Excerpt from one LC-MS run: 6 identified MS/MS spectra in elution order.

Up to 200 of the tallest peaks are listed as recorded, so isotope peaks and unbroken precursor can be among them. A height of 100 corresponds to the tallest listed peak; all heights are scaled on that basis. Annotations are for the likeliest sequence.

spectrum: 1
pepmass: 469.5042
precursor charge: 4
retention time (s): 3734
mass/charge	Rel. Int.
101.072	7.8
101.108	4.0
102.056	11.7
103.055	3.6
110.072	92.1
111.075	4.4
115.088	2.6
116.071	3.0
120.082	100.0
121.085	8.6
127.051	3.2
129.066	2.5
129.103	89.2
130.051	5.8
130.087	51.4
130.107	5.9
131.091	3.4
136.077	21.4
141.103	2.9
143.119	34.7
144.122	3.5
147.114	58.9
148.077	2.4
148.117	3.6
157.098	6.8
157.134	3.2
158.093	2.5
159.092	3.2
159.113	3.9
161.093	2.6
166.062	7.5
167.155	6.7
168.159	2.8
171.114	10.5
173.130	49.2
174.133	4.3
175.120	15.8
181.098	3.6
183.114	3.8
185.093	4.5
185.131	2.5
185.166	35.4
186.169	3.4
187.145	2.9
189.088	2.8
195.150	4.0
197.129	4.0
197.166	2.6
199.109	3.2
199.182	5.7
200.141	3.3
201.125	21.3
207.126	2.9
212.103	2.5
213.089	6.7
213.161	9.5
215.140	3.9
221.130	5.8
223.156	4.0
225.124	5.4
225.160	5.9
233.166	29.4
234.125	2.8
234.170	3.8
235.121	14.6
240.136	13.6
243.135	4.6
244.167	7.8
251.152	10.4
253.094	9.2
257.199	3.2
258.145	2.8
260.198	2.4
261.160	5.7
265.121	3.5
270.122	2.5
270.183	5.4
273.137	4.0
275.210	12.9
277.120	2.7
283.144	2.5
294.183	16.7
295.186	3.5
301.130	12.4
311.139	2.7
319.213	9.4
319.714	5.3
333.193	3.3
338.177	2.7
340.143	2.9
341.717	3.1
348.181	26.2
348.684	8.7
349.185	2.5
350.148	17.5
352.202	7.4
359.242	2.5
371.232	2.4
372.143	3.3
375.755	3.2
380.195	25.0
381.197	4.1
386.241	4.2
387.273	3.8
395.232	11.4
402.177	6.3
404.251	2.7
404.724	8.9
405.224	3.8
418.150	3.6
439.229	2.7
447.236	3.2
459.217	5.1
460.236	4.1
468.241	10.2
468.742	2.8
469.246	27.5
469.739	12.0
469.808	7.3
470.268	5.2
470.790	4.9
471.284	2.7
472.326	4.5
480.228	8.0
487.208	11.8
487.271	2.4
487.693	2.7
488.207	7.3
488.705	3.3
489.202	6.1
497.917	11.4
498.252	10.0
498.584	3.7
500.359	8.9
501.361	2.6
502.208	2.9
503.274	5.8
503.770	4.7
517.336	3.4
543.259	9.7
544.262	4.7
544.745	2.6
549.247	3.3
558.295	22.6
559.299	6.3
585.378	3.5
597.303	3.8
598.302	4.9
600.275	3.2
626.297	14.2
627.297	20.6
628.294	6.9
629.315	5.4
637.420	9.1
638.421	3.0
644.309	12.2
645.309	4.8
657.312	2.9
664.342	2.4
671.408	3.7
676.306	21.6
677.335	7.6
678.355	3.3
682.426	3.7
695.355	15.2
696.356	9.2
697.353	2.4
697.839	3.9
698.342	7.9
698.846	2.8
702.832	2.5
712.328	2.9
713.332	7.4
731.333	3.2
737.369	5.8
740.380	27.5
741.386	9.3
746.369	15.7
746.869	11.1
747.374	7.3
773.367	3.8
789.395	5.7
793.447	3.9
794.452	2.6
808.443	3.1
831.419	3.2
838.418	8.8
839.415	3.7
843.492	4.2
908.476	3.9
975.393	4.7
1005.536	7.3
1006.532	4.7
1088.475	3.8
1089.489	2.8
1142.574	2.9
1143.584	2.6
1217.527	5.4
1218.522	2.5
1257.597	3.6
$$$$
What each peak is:
- y1, 147.114
- y2, 275.210
- y3, 404.251
- y4, 517.336
- y6, 793.447
- y7, 908.476
- y8, 1005.536
- y8++, 503.274
- y10++, 629.315
- y11++, 697.839
- y12++, 746.369
- y12+++, 497.917
- y14++, 831.419
- b2, 213.161
- b3, 270.183
- y1-H2O, 129.103
- y1-NH3, 130.087
- y2-H2O, 257.199
- y3-H2O, 386.241
- y12-H2O++, 737.369
- b2-H2O, 195.150
- a2, 185.166
- internal-PHD, 350.148
- internal-IEK, 371.232
- internal-GLPH, 405.224
- internal-PHDH, 487.208
- internal-PDFE, 489.202
- internal-PDFEIE, 731.333
- imm(K), 101.108
- imm(E), 102.056
- imm(H), 110.072
- imm(F), 120.082
- imm(H) 13C, 111.075
- imm(F) 13C, 121.085
- y1-H2O 13C, 130.107
- y1-NH3 13C, 131.091
- y1 13C, 148.117
- a2 13C, 186.169
- internal-PHDH 13C, 488.207
- y12+++ 13C, 498.252
- y12+++ 13C2, 498.584
- y8++ 13C, 503.770
- y11++ 13C, 698.342
- y11++ 13C2, 698.846
- y12++ 13C, 746.869
- y12++ 13C2, 747.374
- y6 13C, 794.452
- y8 13C, 1006.532
Top candidate: IVGLPHDHPDFEIEKK isolated at M+1 [confident]

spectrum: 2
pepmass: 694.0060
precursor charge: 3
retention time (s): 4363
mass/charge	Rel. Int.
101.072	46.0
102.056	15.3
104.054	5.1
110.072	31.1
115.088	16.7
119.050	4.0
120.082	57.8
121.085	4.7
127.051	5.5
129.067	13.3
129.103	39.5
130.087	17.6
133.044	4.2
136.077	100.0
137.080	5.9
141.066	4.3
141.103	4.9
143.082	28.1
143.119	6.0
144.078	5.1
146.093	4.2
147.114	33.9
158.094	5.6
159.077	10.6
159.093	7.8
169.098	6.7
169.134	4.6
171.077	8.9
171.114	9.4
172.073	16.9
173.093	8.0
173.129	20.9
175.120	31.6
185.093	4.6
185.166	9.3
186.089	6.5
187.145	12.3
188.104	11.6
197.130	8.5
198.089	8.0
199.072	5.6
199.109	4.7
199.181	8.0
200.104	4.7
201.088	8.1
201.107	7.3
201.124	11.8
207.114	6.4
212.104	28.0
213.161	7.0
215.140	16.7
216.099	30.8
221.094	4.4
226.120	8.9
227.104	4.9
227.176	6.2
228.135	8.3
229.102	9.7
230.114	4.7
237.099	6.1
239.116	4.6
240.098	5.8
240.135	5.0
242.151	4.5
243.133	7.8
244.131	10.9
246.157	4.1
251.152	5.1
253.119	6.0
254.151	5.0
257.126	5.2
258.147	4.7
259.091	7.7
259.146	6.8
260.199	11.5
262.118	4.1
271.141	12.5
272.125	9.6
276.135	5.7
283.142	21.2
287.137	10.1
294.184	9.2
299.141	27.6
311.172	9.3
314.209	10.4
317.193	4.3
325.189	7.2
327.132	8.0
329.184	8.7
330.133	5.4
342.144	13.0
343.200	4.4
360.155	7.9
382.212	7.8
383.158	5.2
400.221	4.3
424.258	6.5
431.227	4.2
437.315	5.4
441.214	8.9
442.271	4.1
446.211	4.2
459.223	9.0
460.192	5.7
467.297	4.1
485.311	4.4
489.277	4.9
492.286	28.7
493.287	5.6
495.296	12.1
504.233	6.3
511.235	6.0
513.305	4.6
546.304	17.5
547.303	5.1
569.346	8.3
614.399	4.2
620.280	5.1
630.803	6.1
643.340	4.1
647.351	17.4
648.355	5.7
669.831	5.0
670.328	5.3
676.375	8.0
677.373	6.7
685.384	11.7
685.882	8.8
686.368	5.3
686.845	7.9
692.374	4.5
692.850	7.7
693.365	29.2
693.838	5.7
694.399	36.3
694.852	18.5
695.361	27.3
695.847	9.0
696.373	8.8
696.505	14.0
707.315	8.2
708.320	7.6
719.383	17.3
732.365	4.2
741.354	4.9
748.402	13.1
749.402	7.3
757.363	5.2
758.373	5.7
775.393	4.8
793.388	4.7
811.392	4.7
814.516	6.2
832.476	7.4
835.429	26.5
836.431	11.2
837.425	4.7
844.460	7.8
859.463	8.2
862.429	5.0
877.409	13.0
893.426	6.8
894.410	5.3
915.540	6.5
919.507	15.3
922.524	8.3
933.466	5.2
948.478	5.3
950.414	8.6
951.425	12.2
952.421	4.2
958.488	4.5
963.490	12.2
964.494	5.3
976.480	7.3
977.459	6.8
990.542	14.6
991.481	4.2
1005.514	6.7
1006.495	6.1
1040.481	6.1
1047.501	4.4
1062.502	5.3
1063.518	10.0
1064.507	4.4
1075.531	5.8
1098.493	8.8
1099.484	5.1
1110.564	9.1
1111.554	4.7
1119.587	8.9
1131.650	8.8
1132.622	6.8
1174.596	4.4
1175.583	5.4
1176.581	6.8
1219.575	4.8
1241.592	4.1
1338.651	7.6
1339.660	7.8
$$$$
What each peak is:
- y1, 175.120
- y2, 246.157
- y3, 317.193
- y5, 489.277
- y6, 546.304
- y7, 647.351
- y8, 748.402
- y9, 835.429
- y10, 963.490
- y11, 1110.564
- y12, 1241.592
- y13, 1338.651
- y13++, 669.831
- b2, 216.099
- b4, 360.155
- b5, 459.223
- b7, 670.328
- b8, 741.354
- y1-NH3, 158.094
- b2-H2O, 198.089
- b2-NH3, 199.072
- b4-H2O, 342.144
- b5-H2O, 441.214
- a2, 188.104
- a5, 431.227
- internal-GTA-H2O, 212.104
- internal-SGV-H2O, 226.120
- internal-GTA, 230.114
- internal-SGV, 244.131
- internal-GVP, 254.151
- internal-PNA, 283.142
- internal-VPN, 311.172
- internal-VPNA, 382.212
- internal-PMFQ, 504.233
- internal-PNAPM, 511.235
- imm(Q), 101.072
- imm(M), 104.054
- imm(F), 120.082
- imm(F) 13C, 121.085
- y6 13C, 547.303
- y7 13C, 648.355
- y8 13C, 749.402
- y9 13C, 836.431
- y10 13C, 964.494
- y13 13C, 1339.660
Top candidate: NTSGVPNAPMFQSTTGTAAAR isolated at M+1 [confident]

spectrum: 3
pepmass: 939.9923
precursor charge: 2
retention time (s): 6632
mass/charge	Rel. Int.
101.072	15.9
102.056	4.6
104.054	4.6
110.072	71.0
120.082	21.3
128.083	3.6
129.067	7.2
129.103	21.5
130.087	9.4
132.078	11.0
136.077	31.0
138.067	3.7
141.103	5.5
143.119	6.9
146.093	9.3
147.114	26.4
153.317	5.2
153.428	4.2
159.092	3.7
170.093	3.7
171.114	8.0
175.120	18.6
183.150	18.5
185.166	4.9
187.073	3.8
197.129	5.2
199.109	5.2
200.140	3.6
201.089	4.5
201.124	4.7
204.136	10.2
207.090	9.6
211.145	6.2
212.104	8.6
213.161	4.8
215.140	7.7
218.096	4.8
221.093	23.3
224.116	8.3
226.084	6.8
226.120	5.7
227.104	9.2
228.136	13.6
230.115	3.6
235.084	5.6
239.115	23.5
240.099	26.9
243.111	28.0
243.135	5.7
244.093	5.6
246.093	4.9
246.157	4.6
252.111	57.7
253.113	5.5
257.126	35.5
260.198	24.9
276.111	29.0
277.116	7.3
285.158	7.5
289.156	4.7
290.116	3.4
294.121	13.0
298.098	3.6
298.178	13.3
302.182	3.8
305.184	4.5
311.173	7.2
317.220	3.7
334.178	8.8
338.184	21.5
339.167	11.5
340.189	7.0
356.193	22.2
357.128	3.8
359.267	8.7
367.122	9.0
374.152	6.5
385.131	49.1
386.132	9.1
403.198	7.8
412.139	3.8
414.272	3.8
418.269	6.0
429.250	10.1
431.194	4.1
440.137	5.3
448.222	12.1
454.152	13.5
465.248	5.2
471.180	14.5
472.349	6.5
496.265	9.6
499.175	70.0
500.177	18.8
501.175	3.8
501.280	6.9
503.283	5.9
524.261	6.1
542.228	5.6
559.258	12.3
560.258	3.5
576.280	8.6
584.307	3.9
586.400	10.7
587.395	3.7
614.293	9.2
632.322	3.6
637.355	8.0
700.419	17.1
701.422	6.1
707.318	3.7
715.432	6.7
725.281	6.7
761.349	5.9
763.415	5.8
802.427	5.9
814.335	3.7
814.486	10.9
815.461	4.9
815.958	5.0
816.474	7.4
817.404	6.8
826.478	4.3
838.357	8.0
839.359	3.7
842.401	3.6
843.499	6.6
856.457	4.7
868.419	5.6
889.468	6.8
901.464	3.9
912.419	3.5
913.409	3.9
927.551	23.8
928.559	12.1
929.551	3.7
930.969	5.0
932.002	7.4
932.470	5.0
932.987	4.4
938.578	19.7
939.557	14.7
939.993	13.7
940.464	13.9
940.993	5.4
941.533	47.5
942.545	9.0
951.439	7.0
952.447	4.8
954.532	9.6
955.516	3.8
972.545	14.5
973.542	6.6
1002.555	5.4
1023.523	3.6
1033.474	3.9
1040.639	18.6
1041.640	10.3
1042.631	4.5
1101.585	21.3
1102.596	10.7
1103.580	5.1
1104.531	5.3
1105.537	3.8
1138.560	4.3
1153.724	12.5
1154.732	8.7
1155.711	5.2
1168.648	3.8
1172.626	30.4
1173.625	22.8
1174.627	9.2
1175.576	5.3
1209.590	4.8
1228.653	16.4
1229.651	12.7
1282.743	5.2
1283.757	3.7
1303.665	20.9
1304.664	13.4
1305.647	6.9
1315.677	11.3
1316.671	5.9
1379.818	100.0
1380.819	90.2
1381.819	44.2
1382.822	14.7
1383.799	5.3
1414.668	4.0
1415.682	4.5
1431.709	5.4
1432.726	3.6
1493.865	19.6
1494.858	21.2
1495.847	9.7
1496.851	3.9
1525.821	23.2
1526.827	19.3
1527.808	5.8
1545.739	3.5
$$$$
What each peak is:
- y1, 175.120
- y2, 246.157
- y6, 700.419
- y8, 927.551
- y9, 1040.639
- y10, 1153.724
- y12, 1379.818
- y13, 1493.865
- b3, 385.131
- b4, 499.175
- b7, 838.357
- b8, 951.439
- b3-H2O, 367.122
- a4, 471.180
- internal-PEL, 340.189
- internal-C[+57.0215]HN, 412.139
- imm(E), 102.056
- imm(M), 104.054
- imm(H), 110.072
- b3 13C, 386.132
- b4 13C, 500.177
- y6 13C, 701.422
- b7 13C, 839.359
- y8 13C, 928.559
- b8 13C, 952.447
- y9 13C, 1041.640
- y10 13C, 1154.732
- y12 13C, 1380.819
- y12 13C2, 1381.819
- y12 13C3, 1382.822
- y13 13C, 1494.858
Top candidate: SC[+57.0215]HNPELILNPMIIAR isolated at M+1 [fairly confident]

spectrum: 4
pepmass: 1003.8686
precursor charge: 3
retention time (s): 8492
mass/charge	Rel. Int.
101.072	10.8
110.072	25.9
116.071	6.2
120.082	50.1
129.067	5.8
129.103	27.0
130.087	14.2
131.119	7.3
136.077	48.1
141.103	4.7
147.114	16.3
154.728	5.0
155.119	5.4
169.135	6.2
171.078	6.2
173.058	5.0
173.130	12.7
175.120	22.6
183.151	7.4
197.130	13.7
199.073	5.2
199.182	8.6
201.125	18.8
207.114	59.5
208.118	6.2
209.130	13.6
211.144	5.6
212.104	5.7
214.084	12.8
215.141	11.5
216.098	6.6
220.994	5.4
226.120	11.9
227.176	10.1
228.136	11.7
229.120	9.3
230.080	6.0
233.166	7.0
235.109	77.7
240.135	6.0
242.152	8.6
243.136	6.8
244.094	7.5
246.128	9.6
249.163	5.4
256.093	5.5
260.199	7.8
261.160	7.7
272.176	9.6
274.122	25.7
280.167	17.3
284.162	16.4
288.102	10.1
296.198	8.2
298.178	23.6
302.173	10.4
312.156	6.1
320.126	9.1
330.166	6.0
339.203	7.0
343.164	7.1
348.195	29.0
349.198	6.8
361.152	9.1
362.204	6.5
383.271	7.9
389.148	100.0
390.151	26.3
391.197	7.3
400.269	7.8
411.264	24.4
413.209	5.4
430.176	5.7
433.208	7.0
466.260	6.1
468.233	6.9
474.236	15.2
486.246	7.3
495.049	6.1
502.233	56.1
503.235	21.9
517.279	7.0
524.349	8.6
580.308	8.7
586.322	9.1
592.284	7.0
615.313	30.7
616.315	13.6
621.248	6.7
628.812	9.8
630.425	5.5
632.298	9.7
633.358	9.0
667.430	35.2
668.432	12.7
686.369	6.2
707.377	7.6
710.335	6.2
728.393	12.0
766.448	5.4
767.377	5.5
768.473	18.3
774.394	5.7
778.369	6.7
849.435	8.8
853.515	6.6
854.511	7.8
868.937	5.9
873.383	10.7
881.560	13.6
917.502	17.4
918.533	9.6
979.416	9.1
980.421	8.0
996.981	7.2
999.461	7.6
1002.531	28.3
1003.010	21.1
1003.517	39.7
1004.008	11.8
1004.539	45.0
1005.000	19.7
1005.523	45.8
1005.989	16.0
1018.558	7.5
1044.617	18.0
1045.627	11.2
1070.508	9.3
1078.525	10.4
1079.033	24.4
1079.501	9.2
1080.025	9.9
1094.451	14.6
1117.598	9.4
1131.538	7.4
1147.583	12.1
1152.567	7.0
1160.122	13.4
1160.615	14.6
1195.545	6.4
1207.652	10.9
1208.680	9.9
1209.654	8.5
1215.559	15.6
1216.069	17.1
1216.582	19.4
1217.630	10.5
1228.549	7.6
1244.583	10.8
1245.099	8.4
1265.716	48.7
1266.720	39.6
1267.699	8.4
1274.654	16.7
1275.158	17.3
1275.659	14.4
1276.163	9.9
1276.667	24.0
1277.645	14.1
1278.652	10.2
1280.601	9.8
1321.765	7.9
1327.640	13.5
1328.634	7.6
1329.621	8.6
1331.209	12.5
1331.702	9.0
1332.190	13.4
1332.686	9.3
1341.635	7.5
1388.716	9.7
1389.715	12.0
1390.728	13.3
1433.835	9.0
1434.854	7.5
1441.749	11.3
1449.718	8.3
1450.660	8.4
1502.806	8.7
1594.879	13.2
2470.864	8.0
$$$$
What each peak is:
- y1, 175.120
- y2, 272.176
- y3, 400.269
- y6, 667.430
- y7, 768.473
- y8, 881.560
- y9, 1044.617
- y12, 1433.835
- y20++, 1160.122
- y21++, 1217.630
- y22++, 1274.654
- y23++, 1331.209
- b2, 235.109
- b3, 348.195
- a2, 207.114
- internal-LND, 343.164
- imm(Q), 101.072
- imm(H), 110.072
- imm(F), 120.082
- imm(Y), 136.077
- a2 13C, 208.118
- b3 13C, 349.198
- y6 13C, 668.432
- y9 13C, 1045.627
- y20++ 13C, 1160.615
- y22++ 13C, 1275.158
- y22++ 13C2, 1275.659
- y22++ 13C3, 1276.163
- y23++ 13C, 1331.702
Top candidate: SFILNDSTTETTHQLLYYLTPAVKPR isolated at M+1 [confident]

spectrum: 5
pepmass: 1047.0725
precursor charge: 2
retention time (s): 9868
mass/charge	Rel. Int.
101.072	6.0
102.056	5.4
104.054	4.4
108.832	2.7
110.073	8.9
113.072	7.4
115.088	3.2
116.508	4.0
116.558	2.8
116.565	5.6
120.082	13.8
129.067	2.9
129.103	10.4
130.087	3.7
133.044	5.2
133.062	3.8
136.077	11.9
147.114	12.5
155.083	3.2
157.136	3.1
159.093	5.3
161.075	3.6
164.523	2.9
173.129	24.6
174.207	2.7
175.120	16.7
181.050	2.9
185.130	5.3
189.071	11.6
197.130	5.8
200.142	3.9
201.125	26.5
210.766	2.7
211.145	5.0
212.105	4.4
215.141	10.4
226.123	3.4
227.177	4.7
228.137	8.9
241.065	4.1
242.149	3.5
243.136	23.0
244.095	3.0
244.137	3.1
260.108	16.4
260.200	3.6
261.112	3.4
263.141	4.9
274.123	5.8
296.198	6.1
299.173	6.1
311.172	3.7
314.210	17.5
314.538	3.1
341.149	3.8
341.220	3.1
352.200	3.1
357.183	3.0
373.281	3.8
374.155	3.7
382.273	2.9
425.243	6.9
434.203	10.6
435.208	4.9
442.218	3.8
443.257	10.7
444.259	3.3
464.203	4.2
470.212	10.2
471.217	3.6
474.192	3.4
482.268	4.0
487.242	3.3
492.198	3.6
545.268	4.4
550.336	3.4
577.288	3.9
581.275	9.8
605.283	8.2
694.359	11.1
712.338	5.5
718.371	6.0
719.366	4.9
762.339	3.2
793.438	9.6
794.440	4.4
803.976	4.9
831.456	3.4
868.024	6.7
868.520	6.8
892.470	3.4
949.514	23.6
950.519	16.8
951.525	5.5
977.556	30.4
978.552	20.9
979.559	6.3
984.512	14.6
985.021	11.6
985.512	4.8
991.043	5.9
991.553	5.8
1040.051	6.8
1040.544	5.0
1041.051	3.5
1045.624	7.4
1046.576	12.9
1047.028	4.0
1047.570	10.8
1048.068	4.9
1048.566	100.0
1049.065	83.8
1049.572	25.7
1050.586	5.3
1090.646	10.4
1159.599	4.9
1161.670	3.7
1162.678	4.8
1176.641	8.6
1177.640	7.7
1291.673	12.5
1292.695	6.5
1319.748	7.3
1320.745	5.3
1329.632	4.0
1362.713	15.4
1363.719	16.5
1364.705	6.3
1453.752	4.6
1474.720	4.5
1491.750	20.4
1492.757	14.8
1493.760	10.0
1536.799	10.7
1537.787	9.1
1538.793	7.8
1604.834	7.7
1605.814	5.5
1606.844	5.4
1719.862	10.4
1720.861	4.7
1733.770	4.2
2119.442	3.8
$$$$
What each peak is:
- y1, 147.114
- y2, 260.200
- y3, 373.281
- y8, 977.556
- y9, 1090.646
- y10, 1161.670
- y12, 1319.748
- y14, 1536.799
- b2, 201.125
- b3, 314.210
- b4, 443.257
- b16, 1719.862
- y1-H2O, 129.103
- y1-NH3, 130.087
- b3-H2O, 296.198
- b4-H2O, 425.243
- a2, 173.129
- p++, 1046.576
- internal-PSC[+57.0215]F, 492.198
- internal-PSC[+57.0215]FL, 605.283
- imm(E), 102.056
- imm(F), 120.082
- imm(C(cam)), 133.044
- b4 13C, 444.259
- y8 13C, 978.552
- y8 13C2, 979.559
- y10 13C, 1162.678
- y12 13C, 1320.745
- b16 13C, 1720.861
Top candidate: SILELGC[+57.0215]GTALPSC[+57.0215]FLLLK isolated at M+1 [confident]

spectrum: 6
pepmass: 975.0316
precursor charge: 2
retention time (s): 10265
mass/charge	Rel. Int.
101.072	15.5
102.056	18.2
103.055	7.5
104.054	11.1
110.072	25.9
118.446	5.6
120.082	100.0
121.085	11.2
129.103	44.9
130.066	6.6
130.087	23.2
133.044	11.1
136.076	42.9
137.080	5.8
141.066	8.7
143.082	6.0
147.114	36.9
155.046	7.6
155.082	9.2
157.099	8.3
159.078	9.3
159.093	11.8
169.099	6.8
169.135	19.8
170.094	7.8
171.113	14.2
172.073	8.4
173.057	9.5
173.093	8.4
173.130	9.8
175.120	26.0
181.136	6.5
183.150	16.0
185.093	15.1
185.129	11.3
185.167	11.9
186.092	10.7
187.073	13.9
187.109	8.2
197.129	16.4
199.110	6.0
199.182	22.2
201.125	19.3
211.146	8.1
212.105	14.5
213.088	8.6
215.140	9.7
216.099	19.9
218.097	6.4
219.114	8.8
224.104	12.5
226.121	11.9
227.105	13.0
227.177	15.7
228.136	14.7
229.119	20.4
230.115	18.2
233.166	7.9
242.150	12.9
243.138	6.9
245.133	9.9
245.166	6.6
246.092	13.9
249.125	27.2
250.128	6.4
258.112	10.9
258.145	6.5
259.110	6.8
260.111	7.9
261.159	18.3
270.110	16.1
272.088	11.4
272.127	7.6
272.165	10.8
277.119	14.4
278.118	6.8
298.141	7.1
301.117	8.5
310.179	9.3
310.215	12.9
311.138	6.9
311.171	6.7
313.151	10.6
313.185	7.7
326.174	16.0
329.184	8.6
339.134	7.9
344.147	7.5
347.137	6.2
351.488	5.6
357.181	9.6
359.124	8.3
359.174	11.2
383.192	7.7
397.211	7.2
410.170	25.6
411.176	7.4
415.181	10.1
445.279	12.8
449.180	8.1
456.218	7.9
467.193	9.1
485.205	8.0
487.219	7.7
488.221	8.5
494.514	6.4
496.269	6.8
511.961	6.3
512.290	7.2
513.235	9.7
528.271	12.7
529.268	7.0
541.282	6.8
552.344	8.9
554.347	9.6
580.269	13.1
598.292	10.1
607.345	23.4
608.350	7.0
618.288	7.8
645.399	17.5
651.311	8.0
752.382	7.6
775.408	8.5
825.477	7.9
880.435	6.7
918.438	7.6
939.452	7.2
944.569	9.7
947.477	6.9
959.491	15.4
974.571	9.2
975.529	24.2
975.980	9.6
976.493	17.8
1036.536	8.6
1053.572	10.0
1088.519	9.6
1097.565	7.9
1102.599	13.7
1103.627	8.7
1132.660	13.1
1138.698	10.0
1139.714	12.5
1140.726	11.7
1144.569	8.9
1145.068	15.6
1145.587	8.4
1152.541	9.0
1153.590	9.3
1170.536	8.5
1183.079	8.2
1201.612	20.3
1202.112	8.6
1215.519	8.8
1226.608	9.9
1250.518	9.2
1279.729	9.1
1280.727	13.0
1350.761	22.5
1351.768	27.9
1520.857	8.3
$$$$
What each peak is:
- y1, 147.114
- y2, 261.159
- y4, 445.279
- y6, 645.399
- y9, 944.569
- y11, 1132.660
- y12, 1279.729
- y13, 1350.761
- y15, 1520.857
- b2, 173.057
- b3, 270.110
- b6, 485.205
- b7, 598.292
- y1-H2O, 129.103
- y1-NH3, 130.087
- b2-H2O, 155.046
- b4-H2O, 339.134
- b5-H2O, 410.170
- b6-H2O, 467.193
- b7-H2O, 580.269
- b8-H2O, 651.311
- internal-SAG, 216.099
- internal-AGI, 242.150
- internal-GPSA, 313.151
- internal-SAGI, 329.184
- imm(F), 120.082
- imm(F) 13C, 121.085
- b5-H2O 13C, 411.176
- y12 13C, 1280.727
- y13 13C, 1351.768
Top candidate: DGPSAGIAFTSSLVSLALNK isolated at M+1 [confident]

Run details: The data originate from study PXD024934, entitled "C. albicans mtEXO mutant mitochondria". The sample was taken from Candida albicans. Recorded for this sample: material: isolated mitochondria; extract: FASP trypsin digest. Proteolysis was carried out with trypsin. MS/MS on LTQ Orbitrap Elite, fragmentation by HCD.